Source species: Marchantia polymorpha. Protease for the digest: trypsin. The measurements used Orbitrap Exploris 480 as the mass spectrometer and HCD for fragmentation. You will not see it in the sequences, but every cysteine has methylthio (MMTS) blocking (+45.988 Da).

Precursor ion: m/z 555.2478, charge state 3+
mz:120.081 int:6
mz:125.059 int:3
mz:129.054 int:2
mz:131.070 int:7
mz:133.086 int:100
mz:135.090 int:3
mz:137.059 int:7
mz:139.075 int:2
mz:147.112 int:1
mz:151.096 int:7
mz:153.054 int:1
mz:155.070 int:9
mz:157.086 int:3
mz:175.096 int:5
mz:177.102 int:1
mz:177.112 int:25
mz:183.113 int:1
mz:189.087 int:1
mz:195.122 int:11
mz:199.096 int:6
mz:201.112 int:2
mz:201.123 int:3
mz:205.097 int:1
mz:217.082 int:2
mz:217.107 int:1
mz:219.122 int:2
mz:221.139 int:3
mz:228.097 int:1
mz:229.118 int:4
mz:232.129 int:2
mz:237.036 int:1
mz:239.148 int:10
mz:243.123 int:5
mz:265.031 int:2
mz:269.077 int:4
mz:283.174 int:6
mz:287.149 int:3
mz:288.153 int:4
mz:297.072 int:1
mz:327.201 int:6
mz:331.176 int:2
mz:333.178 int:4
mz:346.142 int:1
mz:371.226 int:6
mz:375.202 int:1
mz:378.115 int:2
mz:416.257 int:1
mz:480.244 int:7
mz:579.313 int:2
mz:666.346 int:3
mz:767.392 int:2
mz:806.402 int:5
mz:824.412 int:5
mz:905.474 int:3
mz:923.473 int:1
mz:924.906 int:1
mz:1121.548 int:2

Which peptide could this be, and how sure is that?
IDCFSEVGTSVFGEK - 0.99

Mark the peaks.
480.24	y4+
120.08	F immonium
824.41	y8+
806.40	y8-H2O+
229.12	b2+
333.18	y3+
666.35	y6+
201.12	a2+
905.47	y9-H2O+
579.31	y5+
378.12	b3+
767.39	y7+
1121.55	y11-H2O+
147.11	y1+
923.47	y9+

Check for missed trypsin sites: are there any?
No.

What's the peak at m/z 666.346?
For m/z 666.346, the assignment is y6+: the last 6 residues (SVFGEK), charge 1+.

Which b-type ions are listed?
b2 and b3.